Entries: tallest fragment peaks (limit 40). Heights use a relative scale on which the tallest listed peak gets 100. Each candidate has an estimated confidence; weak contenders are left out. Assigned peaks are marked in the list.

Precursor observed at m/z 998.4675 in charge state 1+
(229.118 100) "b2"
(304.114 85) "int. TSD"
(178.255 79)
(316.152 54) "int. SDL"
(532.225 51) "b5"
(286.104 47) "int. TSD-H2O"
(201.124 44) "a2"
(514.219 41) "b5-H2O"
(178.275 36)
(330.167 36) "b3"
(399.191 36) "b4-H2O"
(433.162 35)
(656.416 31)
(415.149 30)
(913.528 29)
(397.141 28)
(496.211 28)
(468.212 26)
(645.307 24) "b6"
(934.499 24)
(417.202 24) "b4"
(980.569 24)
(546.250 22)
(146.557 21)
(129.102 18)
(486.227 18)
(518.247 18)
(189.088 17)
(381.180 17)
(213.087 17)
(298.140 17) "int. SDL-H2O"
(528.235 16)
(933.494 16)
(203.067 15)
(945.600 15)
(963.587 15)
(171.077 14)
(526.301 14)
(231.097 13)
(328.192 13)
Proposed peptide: VETSDLSTF 99%
PTMs: none; Bonds covered: 5 of 8; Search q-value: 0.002; Observed mass: 997.460 Da; Order taken from the database: V1-E2, S7-F9

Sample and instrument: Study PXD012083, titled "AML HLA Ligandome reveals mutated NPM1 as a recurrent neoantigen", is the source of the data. The sample was sourced from Homo sapiens. Cell lysis, HLA class I capture with W6/32 or HLA-DR capture with L243 on Protein A Sepharose, acetic acid elution, MWCO filtration, C18 StageTip desalting; nanoLC-MS/MS on in-house C18 columns, Orbitrap Elite (patients) or Fusion Lumos (cell lines). Sample details: clinical group: acute myeloid leukemia; extract: HLA-bound peptides (immunoprecipitation). No digest: the peptides were measured without adding a protease. MS2 fragmentation method: HCD.